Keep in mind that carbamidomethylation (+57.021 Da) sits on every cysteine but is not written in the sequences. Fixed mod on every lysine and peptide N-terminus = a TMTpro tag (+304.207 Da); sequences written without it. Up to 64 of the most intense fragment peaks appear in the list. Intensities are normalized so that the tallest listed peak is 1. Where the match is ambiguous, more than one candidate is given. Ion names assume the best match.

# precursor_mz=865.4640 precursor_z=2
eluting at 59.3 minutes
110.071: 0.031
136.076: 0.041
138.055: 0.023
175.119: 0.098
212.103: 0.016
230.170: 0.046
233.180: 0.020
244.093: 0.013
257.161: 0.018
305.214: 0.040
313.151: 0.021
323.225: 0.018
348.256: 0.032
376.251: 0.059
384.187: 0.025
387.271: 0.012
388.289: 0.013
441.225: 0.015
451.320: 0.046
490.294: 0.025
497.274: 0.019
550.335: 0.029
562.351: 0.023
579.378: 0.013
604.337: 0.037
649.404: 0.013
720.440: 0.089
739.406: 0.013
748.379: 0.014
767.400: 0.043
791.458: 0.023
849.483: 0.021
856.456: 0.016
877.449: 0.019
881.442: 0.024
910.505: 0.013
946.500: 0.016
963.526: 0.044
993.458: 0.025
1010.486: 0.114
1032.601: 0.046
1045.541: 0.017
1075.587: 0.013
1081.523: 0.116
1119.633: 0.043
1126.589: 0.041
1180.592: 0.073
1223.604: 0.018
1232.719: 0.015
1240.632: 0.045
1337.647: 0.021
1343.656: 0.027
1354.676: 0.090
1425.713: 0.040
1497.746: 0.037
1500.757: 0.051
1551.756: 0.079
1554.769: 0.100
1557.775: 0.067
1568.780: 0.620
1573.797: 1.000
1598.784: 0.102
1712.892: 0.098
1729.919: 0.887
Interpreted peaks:
- 136.076: Imm-Y
- 175.119: y1
- 257.161: y2-NH3
- 305.214: whole tag
- 348.256: a1
- 376.251: b1
- 387.271: y3
- 490.294: b2
- 550.335: y4
- 604.337: b3
- 649.404: y5
- 720.440: y6
- 739.406: a4
- 767.400: b4
- 849.483: y7
- 856.456: precursor-H2O 2+
- 881.442: b5
- 946.500: y8-NH3
- 963.526: y8
- 993.458: b6-NH3
- 1010.486: b6
- 1081.523: b7
- 1126.589: y9
- 1180.592: b8
- 1223.604: y10-NH3
- 1240.632: y10
- 1337.647: y11-NH3
- 1343.656: b9
- 1354.676: y11
- 1729.919: precursor
Likeliest peptide: ANNYNEAVYLVR
How sure: 0.99
Calculated mass: 1728.9120 Da | Error: +0.9 ppm | Bond coverage: 10 of 11 | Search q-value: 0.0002 | Protein match: Nuclear cap-binding protein subunit 1 (Ncbp1, Q56A27) | Residues: 118-129 | Species: Rattus norvegicus | Precursor neutral mass: 1728.913 Da | Residues the ladder does not order: L10-V11

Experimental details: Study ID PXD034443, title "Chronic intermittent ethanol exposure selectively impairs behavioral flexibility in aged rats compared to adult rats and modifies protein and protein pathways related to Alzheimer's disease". Taxonomy: Rattus norvegicus. Recorded for this sample: material: hippocampus; time: young adult (8 weeks old at start); tmt mix: ethanol gavage and water gavage rats; fraction: 22. The proteins had been digested by trypsin. Instrument for these spectra: Q Exactive HF.